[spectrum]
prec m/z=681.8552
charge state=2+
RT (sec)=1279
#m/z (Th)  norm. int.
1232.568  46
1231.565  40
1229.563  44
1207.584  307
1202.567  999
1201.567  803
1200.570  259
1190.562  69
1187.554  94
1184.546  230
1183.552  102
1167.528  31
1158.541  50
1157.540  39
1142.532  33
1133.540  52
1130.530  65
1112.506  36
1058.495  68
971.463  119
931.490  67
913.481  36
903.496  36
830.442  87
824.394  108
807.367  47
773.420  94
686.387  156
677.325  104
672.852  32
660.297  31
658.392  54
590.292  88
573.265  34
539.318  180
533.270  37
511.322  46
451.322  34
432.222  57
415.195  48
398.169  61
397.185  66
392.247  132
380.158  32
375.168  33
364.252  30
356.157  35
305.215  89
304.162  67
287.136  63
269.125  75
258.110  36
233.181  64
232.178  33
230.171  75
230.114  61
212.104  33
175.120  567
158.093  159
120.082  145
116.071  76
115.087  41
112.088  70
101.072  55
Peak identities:
101.072,imm. Q
112.088,imm. R-NH3
120.082,imm. F
158.093,y1-NH3
175.120,y1
287.136,y2-NH3
304.162,y2
305.215,cleaved tag
364.252,a1
392.247,b1
415.195,y3-NH3
432.222,y3
511.322,a2
533.270,y4
539.318,b2
573.265,y5-NH3
590.292,y5
658.392,a3
660.297,y6-NH3
672.852,precursor-H2O^2
677.325,y6
686.387,b3
773.420,b4
807.367,y7-NH3
824.394,y7
830.442,b5
903.496,a6
913.481,b6-H2O
931.490,b6
971.463,y8
Possible identities: {"[+304.2071]-SFFSGTQER": 0.99}
PTMs: a TMTpro tag on the N-terminus
Elemental formula: C54[13C]7H92N14[15N]2O19
Theoretical neutral mass: 1361.6900 Da
Protein: Integrin alpha-1 (Itga1, Q3V3R4)
Protein positions: 734-742
Order not fixed by the main ion series: none

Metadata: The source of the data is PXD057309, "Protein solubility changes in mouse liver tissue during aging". The sample comes from Mus musculus. Sample conditions: run type: fraction series; material: liver; fraction: 48. Proteolysis was carried out with trypsin. Fragment spectra were generated by HCD and measured on Orbitrap Exploris 480.